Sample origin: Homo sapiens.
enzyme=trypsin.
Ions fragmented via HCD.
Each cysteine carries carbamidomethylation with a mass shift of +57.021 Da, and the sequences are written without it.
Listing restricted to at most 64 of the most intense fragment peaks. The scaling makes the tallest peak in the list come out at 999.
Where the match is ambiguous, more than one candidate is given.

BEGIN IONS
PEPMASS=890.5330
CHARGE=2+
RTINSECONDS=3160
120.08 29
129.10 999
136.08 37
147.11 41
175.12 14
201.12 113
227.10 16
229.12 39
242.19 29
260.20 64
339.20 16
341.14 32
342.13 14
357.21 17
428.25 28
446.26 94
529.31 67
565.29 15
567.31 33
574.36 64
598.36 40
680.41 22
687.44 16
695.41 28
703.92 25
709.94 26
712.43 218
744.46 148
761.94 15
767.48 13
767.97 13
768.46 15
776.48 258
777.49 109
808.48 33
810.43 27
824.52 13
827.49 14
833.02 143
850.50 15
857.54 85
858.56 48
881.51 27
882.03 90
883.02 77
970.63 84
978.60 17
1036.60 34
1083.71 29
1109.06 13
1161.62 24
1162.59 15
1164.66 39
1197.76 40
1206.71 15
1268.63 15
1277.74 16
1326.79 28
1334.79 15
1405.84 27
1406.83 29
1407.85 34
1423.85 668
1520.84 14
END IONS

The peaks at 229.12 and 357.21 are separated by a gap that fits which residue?
The two peaks differ by 128.09; this matches lysine (K), residue mass 128.09.

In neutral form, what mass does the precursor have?
1779.051 Da [(m/z − 1.00728) × 2].

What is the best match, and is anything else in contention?
DIKPENLLLGLKGELK 99%

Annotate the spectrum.
m/z 129.10: y1-H2O+
m/z 147.11: y1+
m/z 201.12: a2+
m/z 227.10: int PE
m/z 229.12: b2+
m/z 242.19: y2-H2O+
m/z 260.20: y2+
m/z 339.20: b3-H2O+
m/z 341.14: int PEN
m/z 357.21: b3+
m/z 428.25: y4-H2O+
m/z 446.26: y4+
m/z 565.29: b5-H2O+
m/z 567.31: int PENLL
m/z 574.36: y5+
m/z 687.44: y6+
m/z 703.92: y13-NH3++
m/z 712.43: y13++
m/z 744.46: y7+
m/z 767.48: y14-H2O++
m/z 767.97: y14-NH3++
m/z 768.46: y14-NH3++ isotope
m/z 776.48: y14++
m/z 810.43: b7+
m/z 833.02: y15++
m/z 857.54: y8+
m/z 970.63: y9+
m/z 1036.60: b9+
m/z 1083.71: y10+
m/z 1197.76: y11+
m/z 1206.71: b11+
m/z 1326.79: y12+
m/z 1334.79: b12+
m/z 1405.84: y13-H2O+
m/z 1406.83: y13-NH3+
m/z 1423.85: y13+

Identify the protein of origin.
Aurora kinase B (AURKB, Q96GD4), residues 200 to 215.

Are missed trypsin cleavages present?
1; cleavage was missed after K12.

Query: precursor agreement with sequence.
The error is +0.5 ppm relative to the theoretical m/z of 890.5326.

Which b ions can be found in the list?
b2, b3, b7, b9, b11 and b12.